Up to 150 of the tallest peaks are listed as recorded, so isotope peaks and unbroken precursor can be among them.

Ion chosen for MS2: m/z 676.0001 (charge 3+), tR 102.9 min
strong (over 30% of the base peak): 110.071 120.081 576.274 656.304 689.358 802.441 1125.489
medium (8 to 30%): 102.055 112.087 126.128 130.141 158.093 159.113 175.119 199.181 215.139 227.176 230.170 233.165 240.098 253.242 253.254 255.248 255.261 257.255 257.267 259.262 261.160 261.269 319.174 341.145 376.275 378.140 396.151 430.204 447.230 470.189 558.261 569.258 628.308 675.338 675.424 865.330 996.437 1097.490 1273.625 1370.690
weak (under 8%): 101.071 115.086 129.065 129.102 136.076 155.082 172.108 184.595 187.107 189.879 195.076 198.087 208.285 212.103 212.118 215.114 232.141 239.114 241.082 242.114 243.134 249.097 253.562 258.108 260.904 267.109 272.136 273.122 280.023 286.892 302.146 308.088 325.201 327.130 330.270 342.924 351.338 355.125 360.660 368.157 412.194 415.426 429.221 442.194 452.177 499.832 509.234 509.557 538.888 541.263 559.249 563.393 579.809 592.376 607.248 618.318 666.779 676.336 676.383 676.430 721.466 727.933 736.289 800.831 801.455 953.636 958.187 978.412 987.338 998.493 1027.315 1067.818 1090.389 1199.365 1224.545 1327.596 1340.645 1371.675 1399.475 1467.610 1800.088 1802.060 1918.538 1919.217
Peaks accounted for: 175.119 [y1+ +R], 232.141 [y2+ +G], 319.174 [y3+ +S], 447.230 [y4+ +Q], 576.274 [y5+ +E], 689.358 [y6+ +L], 802.441 [y7+ +L], 1370.690 [y13+], 261.160 [b2+ +FL], 656.304 [b5+ +EEH], 996.437 [b9+], 1125.489 [b10+ +E], 1224.545 [b11+ +V], 158.093 [y1-NH3+], 215.114 [y2-NH3+], 302.146 [y3-NH3+], 429.221 [y4-H2O+], 430.204 [y4-NH3+], 558.261 [y5-H2O+], 559.249 [y5-NH3+], 233.165 [a2+], 628.308 [a5+], 1097.490 [a10+], 155.082 [internal PG], 199.181 [internal LL-CO], 212.103 [internal PGG], 215.139 [internal LE-CO], 227.176 [internal LL], 239.114 [internal EH-CO], 240.098 [internal EQ-H2O], 243.134 [internal LE], 249.097 [internal EH-H2O], 258.108 [internal EQ], 267.109 [internal EH], 273.122 [internal QSG], 341.145 [internal PGGE], 378.140 [internal EEH-H2O], 396.151 [internal EEH], 470.189 [internal PGGEE], 509.234 [internal LEEH], 569.258 [internal PGGEEV], 101.071 [imm(Q)], 102.055 [imm(E)], 110.071 [imm(H)], 112.087 [imm(R-NH3)], 120.081 [imm(F)], 126.128 [tag reporter], 130.141 [tag reporter]
Best hit: FLEEHPGGEEVLLEQSGR (0.99)
Modified residues: none; Formula: C88H136N24O31; Precursor mass error: -0.9 ppm; Explained intensity: 61%; Bonds covered: 11 of 17; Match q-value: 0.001; From protein: Cytochrome b5 (MGAL_10B048882, A0A8B6BJ68); Location: 33-50; Taxon: Mytilus galloprovincialis; Measured neutral mass: 2024.978 Da; Residues whose order the peaks leave open: F1-L2, E3-H5, P6-E9

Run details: The sample under study is from Mytilus galloprovincialis. Sample details: material: oocytes; multiplexed conditions: seawater control, DMSO 1.5 M, ethylene glycol 1.5 M, each cryoprotectant with flash freezing or monitored slow freezing; fraction: 1. Digest: trypsin. Analysis was carried out on LTQ Orbitrap Elite.